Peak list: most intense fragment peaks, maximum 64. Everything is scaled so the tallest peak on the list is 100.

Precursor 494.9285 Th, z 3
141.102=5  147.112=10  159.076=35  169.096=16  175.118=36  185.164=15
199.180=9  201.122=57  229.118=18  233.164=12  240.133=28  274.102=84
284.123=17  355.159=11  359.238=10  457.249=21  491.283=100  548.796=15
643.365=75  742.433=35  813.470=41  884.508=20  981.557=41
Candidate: TGDIDPAAVFHLAR (99%)
Mods: none
Chemical formula: C66H103N19O20
Error: +0.7 ppm
Cleavages seen: 10 of 13
Residues the ladder does not order: T1-G2, F10-H11, L12-A13
Annotated peaks: 175.118 -> y1; 359.238 -> y3; 643.365 -> y5; 742.433 -> y6; 813.470 -> y7; 884.508 -> y8; 981.557 -> y9; 491.283 -> y9(2+); 548.796 -> y10(2+); 159.076 -> b2; 274.102 -> b3; 141.102 -> internal PA-28; 169.096 -> internal PA; 201.122 -> internal DI-28; 229.118 -> internal DI; 240.133 -> internal PAA; 284.123 -> internal DPA; 355.159 -> internal DPAA

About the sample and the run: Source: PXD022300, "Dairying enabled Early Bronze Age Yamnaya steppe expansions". Experimental condition: organism: Homo sapiens; material: dental calculus (ancient). The proteins were cleaved with trypsin. Instrument: Q Exactive HF.